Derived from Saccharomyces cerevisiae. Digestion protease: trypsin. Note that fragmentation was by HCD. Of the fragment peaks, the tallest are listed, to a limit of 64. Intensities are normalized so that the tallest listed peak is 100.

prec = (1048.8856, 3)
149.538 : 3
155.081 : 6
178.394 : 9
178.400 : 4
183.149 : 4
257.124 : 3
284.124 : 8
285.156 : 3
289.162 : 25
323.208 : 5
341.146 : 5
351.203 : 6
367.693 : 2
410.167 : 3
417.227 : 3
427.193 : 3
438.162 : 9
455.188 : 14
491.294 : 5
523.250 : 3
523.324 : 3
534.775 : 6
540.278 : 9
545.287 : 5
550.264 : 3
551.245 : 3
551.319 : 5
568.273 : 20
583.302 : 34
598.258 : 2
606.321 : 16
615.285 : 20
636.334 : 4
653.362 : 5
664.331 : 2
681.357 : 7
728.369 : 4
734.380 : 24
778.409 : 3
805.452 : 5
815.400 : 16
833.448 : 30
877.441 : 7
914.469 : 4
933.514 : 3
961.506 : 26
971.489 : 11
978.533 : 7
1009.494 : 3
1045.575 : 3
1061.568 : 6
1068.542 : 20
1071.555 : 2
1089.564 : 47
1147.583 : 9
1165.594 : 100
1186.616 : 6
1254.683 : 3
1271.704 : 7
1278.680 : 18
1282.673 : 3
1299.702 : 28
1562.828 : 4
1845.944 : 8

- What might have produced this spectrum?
  (tmtpro)-WDQVQQPLPGEGNILPPGVSLPNDGGR [0.99]

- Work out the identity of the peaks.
  289.16 [y3], 615.29 [y6], 728.37 [y7], 815.40 [y8], 914.47 [y9], 971.49 [y10], 1068.54 [y11], 534.78 [y11++], 1165.59 [y12], 583.30 [y12++], 1278.68 [y13], 1562.83 [y16], 1845.94 [y19], 491.29 [b1], 606.32 [b2], 734.38 [b3], 833.45 [b4], 961.51 [b5], 1089.56 [b6], 1186.62 [b7], 1299.70 [b8], 598.26 [y6-NH3], 1147.58 [y12-H2O], 1071.56 [b6-H2O], 1282.67 [b8-NH3], 805.45 [a4], 933.51 [a5], 1061.57 [a6], 1271.70 [a8], 155.08 [internal PG], 257.12 [internal QQ], 284.12 [internal PGE], 285.16 [internal GNI], 341.15 [internal PGEG], 351.20 [internal PPGV], 455.19 [internal PGEGN], 551.32 [internal PPGVSL], 568.27 [internal PGEGNI]

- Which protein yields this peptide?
  Small ribosomal subunit protein uS5m (MRPS5, P33759), residues 92 to 118.

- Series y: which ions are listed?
  y3, y6, y7, y8, y9, y10, y11, y12, y13, y16 and y19.